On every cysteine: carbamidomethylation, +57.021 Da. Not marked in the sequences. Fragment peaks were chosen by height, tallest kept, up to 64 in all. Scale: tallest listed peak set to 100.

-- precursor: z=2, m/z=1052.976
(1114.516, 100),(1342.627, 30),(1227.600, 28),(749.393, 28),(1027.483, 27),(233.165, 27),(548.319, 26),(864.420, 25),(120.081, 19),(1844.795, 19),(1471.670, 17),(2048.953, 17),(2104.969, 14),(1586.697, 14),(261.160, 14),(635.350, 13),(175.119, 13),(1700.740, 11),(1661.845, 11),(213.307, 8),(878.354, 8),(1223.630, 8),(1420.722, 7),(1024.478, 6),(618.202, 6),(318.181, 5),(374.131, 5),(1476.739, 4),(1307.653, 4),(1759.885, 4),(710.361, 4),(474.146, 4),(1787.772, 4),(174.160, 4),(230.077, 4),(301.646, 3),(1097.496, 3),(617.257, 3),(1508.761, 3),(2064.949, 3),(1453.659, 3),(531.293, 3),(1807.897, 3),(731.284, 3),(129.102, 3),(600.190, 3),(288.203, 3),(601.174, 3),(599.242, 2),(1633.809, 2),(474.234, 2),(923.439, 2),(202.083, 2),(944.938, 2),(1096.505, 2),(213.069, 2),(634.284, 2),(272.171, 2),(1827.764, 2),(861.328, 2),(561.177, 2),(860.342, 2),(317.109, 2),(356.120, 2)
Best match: FLGSNDEDISYDNSPYIR
Certainty: near certain
Monoisotopic mass: 2103.9385 Da | Explained intensity: 77% | Bonds covered: 15 of 17 | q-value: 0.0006 | Neutral mass: 2103.937 Da
Peak labels: 175.119 (y1), 288.203 (y2), 548.319 (y4), 635.350 (y5), 749.393 (y6), 864.420 (y7), 1027.483 (y8), 1114.516 (y9), 1227.600 (y10), 1342.627 (y11), 1471.670 (y12), 1586.697 (y13), 1700.740 (y14), 1787.772 (y15), 1844.795 (y16), 261.160 (b2), 318.181 (b3), 634.284 (b6), 878.354 (b8), 531.293 (y4-NH3), 1096.505 (y9-H2O), 1097.496 (y9-NH3), 1453.659 (y12-H2O), 1827.764 (y16-NH3), 617.257 (b6-NH3), 860.342 (b8-H2O), 861.328 (b8-NH3), 233.165 (a2), 202.083 (internal SN), 230.077 (internal ND), 317.109 (internal SND), 374.131 (internal GSND), 474.146 (internal NDED), 120.081 (imm(F))

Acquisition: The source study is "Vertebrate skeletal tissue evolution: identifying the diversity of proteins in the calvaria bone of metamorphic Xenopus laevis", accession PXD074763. The sample was prepared from Xenopus laevis. Sample conditions: material: calvaria bone (frontoparietal); time: stage NF60 (metamorphic tadpole). The sample was digested using trypsin. The spectra were recorded on Q Exactive HF-X. Note that fragments of known charge are reported as if singly charged.